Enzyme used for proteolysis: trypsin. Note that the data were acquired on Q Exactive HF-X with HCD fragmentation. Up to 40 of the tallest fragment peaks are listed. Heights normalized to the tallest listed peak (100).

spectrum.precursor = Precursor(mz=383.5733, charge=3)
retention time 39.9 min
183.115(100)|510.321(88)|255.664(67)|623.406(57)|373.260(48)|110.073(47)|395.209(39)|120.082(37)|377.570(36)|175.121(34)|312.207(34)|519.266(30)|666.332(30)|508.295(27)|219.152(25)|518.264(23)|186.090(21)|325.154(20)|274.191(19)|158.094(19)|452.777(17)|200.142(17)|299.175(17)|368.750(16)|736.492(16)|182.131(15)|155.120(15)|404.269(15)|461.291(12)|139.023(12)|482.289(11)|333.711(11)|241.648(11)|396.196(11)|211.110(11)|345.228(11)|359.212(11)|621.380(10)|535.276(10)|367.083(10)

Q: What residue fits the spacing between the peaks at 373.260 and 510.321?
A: That is a gap of 137.061, so it matches histidine (H) (residue mass 137.059).

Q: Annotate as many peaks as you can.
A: {"y1 +R": 175.121, "y2 +V": 274.191, "y3 +V": 373.260, "y4 +H": 510.321, "y4 2+": 255.664, "y5 +I": 623.406, "y5 2+": 312.207, "y6 +I": 736.492, "y6 2+": 368.750, "y7 2+ +A": 404.269, "y8 2+ +N": 461.291, "y1-NH3": 158.094, "y8-NH3 2+": 452.777, "b2-NH3": 211.110, "b3-NH3": 325.154, "b4-H2O": 395.209, "b4-NH3": 396.196, "b5-H2O": 508.295, "b6-H2O": 621.380, "a2": 200.142, "p-H2O 3+": 377.570, "internal NA": 186.090, "internal NAI": 299.175, "Imm-H": 110.073}

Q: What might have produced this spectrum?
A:
1) QVNAIIHVVR (confidence 99%)